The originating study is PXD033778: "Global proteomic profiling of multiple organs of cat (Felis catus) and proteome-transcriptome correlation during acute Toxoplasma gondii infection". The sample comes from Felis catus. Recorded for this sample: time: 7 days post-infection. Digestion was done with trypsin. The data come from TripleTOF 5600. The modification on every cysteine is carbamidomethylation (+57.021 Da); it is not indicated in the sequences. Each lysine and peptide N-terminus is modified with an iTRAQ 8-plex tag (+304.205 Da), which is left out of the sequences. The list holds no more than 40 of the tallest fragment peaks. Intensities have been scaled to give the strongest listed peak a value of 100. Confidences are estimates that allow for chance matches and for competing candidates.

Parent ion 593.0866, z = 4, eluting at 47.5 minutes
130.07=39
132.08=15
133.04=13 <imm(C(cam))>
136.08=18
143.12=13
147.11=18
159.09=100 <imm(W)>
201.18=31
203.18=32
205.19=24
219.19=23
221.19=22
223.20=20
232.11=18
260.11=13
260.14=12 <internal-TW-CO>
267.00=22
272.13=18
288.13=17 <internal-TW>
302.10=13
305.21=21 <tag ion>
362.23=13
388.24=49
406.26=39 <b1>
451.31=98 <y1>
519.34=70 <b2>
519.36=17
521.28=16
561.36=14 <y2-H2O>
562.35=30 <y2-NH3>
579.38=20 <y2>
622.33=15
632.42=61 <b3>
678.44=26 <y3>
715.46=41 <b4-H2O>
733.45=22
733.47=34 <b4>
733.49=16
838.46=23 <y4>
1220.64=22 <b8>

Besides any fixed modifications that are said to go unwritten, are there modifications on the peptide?
No, there is none to report.

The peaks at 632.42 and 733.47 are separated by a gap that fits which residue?
The two peaks differ by 101.05; this matches threonine (T), residue mass 101.05.

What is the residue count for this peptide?
Residues: 15.

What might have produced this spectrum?
TLITWEGDVLVCVQK, probability 99%

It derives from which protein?
Cytosolic fatty-acid binding proteins domain-containing protein (RBP2, A0ABI7XS30), residues 85 to 99.

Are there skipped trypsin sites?
No.

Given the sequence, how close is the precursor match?
theoretical_mz=593.0894; error=-4.8 ppm.

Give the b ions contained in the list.
b1, b2, b3, b4 and b8.